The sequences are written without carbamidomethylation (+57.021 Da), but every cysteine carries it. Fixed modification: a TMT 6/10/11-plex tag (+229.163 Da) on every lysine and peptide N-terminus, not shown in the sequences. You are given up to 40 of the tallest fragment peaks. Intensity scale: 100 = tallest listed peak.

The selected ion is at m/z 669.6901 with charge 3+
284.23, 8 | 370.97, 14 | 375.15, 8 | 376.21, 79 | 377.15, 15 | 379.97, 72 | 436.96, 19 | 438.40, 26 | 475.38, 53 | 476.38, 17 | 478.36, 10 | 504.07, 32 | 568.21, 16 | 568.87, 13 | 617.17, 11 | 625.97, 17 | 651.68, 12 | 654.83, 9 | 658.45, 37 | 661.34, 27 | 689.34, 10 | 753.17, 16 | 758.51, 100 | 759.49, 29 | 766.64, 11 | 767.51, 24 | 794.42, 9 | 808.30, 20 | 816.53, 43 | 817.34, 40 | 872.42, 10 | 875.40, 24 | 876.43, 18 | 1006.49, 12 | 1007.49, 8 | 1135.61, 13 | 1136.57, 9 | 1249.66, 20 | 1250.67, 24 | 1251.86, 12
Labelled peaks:
y1 376.21
y2 475.38
y3 661.34
y4 758.51
y4²⁺ 379.97
y5 872.42
y5²⁺ 436.96
b2 478.36
b4 689.34
b5 875.40
b5²⁺ 438.40
b6 1006.49
b6²⁺ 504.07
b7 1135.61
b7²⁺ 568.21
b8 1249.66
b11²⁺ 816.53
y1 M+1 377.15
y2 M+1 476.38
y4 M+1 759.49
b6 M+1 1007.49
b7 M+1 1136.57
Top candidate: TFPNWMENPWVK
Match probability: 99%
Runners-up: nothing close
Elemental formula: C90[13C]8H141N19[15N]2O22S | Theoretical neutral mass: 2006.0490 Da | Error: -0.3 ppm | Cleavages seen: 9 of 11 | Neutral mass: 2006.048 Da | Stretches of unproven order: T1-F2, P3-N4

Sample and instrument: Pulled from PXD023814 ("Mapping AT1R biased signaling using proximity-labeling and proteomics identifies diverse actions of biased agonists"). The sample material stems from Homo sapiens. Protease: trypsin. Fragmentation technique: CID. Fragment masses are of low resolution, good to about 0.5 m/z.